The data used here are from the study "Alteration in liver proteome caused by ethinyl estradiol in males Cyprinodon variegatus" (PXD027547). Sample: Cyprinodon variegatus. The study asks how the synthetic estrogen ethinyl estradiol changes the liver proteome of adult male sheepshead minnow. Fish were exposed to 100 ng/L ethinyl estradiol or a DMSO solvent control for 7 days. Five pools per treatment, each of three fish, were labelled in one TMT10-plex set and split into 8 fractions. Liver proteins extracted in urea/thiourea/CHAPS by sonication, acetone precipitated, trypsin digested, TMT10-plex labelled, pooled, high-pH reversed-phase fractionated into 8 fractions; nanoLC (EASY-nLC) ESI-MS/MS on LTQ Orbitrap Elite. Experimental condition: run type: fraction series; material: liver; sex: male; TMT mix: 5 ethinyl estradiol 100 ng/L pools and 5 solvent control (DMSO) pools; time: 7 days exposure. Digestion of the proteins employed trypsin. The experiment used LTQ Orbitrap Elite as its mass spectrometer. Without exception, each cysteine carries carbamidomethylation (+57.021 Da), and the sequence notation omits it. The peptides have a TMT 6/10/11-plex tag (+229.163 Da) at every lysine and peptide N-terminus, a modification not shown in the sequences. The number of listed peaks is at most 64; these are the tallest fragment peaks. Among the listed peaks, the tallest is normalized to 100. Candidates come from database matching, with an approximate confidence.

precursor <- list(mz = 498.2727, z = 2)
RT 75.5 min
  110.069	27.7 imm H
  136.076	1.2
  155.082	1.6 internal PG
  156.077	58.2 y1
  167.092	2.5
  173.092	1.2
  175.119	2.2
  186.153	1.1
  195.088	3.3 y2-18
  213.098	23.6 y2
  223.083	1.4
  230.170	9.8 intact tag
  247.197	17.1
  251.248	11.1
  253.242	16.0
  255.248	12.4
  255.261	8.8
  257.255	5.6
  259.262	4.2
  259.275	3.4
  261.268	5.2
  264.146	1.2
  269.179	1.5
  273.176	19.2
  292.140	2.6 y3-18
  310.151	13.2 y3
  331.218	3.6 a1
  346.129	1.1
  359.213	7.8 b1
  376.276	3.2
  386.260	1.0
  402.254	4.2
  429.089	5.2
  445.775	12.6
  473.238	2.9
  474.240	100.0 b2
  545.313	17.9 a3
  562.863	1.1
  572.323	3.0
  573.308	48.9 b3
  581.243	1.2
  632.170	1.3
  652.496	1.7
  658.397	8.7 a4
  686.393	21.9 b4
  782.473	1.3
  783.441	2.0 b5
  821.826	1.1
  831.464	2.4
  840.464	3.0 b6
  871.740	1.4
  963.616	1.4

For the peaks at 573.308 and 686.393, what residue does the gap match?
Observed difference: 113.085. Matching residue: leucine or isoleucine (L/I). Residue mass: 113.084.

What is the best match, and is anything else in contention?
EDVLPGH
Match probability: 0.98

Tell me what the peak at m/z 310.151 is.
The ion observed at m/z 310.151 is y3. It represents the last 3 residues (PGH), charge 1+.

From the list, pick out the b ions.
b1, b2, b3, b4, b5 and b6.

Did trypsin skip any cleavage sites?
Zero missed sites.